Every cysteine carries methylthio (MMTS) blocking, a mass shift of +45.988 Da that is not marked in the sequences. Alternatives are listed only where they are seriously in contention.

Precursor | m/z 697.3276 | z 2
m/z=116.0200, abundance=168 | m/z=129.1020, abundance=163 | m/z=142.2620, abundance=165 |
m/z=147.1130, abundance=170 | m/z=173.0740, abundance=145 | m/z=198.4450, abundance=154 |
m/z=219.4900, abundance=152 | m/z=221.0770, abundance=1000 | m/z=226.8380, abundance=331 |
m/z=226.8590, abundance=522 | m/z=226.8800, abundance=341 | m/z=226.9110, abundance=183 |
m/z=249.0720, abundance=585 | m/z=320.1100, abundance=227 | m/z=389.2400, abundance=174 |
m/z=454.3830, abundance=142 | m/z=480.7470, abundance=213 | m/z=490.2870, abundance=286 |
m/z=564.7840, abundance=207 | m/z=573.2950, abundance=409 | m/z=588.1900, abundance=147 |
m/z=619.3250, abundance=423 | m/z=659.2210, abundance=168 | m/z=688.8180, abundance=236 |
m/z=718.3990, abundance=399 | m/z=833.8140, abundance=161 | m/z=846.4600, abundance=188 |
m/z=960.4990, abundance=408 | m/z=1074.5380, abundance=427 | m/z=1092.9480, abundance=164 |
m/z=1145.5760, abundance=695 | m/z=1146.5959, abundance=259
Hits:
  CVANNQVETLEK, confident
Modified residues: only the fixed ones; Precursor mass error: +2.1 ppm; Intensity explained: 68%; Cleavages seen: 9 of 11; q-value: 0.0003; Species: Homo sapiens; Neutral mass: 1392.641 Da
Fragment annotation:
y1-H2O 129.1020
y1 147.1130
a2 221.0770
b2 249.0720
b3 320.1100
y3 389.2400
y8++ 480.7470
y4 490.2870
y10-NH3++ 564.7840
y10++ 573.2950
y5 619.3250
b6-NH3 659.2210
prec-NH3++ 688.8180
y6 718.3990
y7 846.4600
y8 960.4990
y9 1074.5380
y10 1145.5760

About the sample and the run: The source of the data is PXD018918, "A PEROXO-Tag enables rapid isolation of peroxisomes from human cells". The origin of the sample is Homo sapiens. Sample conditions: strain: HEK293T; material: peroxisome immunoprecipitate; extract: anti-HA immunoprecipitation (PEROXO-IP); pool: Control-PEROXO and HA-PEROXO cells combined, high pH fractionated. Peptides were produced with trypsin as the protease. The instrument in this experiment was Q Exactive HF-X.